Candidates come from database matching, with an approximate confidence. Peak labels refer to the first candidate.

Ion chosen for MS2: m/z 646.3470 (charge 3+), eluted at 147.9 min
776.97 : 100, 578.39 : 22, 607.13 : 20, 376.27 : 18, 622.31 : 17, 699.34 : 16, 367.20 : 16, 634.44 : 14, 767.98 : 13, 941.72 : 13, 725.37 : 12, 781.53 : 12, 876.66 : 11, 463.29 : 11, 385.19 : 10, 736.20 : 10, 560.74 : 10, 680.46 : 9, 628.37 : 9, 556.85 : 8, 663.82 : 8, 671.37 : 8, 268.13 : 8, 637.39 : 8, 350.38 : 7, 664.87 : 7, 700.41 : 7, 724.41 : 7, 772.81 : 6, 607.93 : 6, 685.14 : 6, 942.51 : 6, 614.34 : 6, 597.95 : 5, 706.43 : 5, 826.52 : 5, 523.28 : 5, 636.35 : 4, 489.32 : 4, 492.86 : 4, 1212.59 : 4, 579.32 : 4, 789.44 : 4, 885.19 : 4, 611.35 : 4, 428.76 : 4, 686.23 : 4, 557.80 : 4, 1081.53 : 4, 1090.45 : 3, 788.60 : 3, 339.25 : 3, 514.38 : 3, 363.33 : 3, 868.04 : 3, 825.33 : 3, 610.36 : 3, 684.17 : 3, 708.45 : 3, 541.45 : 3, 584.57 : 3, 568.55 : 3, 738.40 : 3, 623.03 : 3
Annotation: 376.27 is y1 +K[TMT6plex], 463.29 is y2 +S, 578.39 is y3 +D, 725.37 is y4 +F, 428.76 is y5²⁺ +M, 492.86 is y6²⁺ +Q, 556.85 is y7²⁺ +Q, 663.82 is y9²⁺ +LT, 776.97 is y11²⁺ +PE, 826.52 is y12²⁺ +V, 385.19 is b4, 611.35 is b6 +PE, 724.41 is b7 +L, 1081.53 is b10 +TQQ, 541.45 is b10²⁺, 1212.59 is b11 +M, 680.46 is b12²⁺ +F, 781.53 is b14²⁺ +DS, 767.98 is y11-H2O²⁺, 268.13 is b3-H2O, 367.20 is b4-H2O, 706.43 is b7-H2O, 671.37 is b12-H2O²⁺, 607.13 is b11²⁺ or y8²⁺, 579.32 is y3 M+1
What it could be:
1. ALTVPELTQQMFDSK[TMT6plex], probability 0.99
Modified residues: a TMT 6/10/11-plex tag on K15; Chemical formula: C83[13C]4H142N19[15N]O27S; Monoisotopic mass: 1936.0179 Da; Error: +0.7 ppm; Explained intensity: 58%; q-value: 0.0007; Neutral mass: 1936.019 Da; Stretches of unproven order: A1-T3, P5-E6

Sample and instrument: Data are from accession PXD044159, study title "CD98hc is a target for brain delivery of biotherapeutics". Organism: Homo sapiens. The study engineers an Fc-based transport vehicle binding CD98hc (SLC3A2) to carry antibodies across the blood-brain barrier, and characterises its kinetics and biodistribution in knock-in mice and cynomolgus monkeys. These runs are TMT-multiplexed proteomics of isolated brain vessels (capillaries), likely used to profile membrane transporter targets such as CD98hc at the blood-brain barrier. The runs are two TMT sets, each split into 8 high-pH fractions. Digestion: trypsin. The spectra come from Orbitrap Fusion, and fragmentation was by CID. Fragment tolerance: 0.5 m/z.